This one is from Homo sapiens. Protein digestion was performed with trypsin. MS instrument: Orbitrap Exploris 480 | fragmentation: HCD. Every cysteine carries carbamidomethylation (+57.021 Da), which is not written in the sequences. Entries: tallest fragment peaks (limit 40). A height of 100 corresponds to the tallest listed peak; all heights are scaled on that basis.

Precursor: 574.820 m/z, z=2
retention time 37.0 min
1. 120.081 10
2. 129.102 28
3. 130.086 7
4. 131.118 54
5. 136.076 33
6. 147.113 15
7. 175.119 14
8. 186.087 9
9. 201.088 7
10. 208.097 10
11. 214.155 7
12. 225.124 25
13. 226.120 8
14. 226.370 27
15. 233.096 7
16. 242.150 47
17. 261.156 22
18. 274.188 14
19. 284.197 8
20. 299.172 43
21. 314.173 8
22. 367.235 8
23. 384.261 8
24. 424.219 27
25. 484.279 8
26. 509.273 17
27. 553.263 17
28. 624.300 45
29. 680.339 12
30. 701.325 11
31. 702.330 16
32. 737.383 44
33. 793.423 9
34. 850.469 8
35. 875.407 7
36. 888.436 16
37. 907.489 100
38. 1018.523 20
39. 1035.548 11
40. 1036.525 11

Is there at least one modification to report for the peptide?
Negative.

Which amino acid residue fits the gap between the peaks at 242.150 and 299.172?
gap=57.022; residue=glycine (G); residue mass=57.021

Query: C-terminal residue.
Lysine, i.e. K.

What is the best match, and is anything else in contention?
IQGIIAEYNK
Reliability: 99%

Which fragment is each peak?
129.102 y1-H2O; 130.086 y1-NH3; 136.076 imm. Y; 147.113 y1; 186.087 internal QG; 201.088 internal AE; 214.155 a2; 225.124 b2-NH3; 242.150 b2; 261.156 y2; 284.197 internal GII; 299.172 b3; 314.173 internal IAE; 424.219 y3; 509.273 y9-H2O++; 553.263 y4; 624.300 y5; 737.383 y6; 850.469 y7; 907.489 y8; 1018.523 y9-NH3; 1035.548 y9

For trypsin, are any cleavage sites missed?
No missed cleavages.

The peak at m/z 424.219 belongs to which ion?
Identity of m/z 424.219: y3 - the last 3 residues (YNK), charge 1+.